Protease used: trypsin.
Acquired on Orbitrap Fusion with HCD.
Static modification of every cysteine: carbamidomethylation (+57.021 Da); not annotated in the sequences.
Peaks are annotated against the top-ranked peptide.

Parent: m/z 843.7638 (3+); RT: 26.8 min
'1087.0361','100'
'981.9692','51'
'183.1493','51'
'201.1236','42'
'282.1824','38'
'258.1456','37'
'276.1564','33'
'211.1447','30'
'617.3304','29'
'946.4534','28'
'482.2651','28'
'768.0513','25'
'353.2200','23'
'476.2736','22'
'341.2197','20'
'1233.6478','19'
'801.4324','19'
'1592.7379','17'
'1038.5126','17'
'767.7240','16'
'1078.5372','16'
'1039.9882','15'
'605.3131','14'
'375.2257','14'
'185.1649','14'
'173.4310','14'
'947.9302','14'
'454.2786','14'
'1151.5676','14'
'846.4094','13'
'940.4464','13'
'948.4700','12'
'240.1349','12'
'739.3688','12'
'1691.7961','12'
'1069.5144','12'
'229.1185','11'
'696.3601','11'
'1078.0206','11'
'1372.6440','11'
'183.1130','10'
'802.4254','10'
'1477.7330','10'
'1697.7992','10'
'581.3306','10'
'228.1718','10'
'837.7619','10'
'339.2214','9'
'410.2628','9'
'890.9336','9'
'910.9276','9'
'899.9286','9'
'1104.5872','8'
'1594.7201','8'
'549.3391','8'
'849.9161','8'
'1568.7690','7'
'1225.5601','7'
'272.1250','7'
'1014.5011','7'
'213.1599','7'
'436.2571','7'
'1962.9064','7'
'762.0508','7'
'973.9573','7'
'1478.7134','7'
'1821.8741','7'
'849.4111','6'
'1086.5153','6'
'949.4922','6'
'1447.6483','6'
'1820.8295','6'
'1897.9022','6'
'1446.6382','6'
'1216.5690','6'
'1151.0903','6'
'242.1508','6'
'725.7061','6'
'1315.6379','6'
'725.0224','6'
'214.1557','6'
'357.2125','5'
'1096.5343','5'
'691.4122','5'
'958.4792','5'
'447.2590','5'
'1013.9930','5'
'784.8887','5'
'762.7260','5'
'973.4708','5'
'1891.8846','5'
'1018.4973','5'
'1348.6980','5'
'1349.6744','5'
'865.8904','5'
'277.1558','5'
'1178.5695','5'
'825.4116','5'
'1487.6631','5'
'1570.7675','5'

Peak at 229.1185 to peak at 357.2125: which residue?
The peaks are 128.0940 apart, matching lysine (K) with residue mass 128.0950.

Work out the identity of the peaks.
y2 +EK (276.16); y3 +V (375.23); y4 +T (476.27); y5 +E (605.31); y7 +PV (801.43); y9 +RF (1104.59); y10 +E (1233.65); y10²⁺ (617.33); y11 +N(+0.98) (1348.70); y12 +E (1477.73); y12²⁺ (739.37); y13 +D (1592.74); y14 +V (1691.80); y14²⁺ (846.41); y15 +E (1820.83); y15²⁺ (910.93); y16 +A (1891.88); y16²⁺ (946.45); y17 +A (1962.91); y17²⁺ (981.97); y18²⁺ +I (1038.51); y19²⁺ +P (1087.04); y19³⁺ (725.02); y20²⁺ +K (1151.09); y20³⁺ (767.72); b2 +EV (229.12); b3 +K (357.21); b19²⁺ (1078.02); y2-H2O (258.15); y17-NH3²⁺ (973.47); y19-NH3²⁺ (1078.54); b4-H2O (436.26); b5-H2O (549.34); b7-H2O (691.41); b18-H2O²⁺ (1018.50); b19-NH3²⁺ (1069.51); a2 (201.12); p-H2O³⁺ (837.76); int(PI-CO) (183.15); int(PI) (211.14); int(VK) (228.17); int(AAE) (272.13); int(PIA) (282.18); int(PIAA) (353.22); int(PIAAEV) (581.33)

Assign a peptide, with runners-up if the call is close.
1. EVKPIAAEVDEN(+0.98)ERFPVETVEK [99%]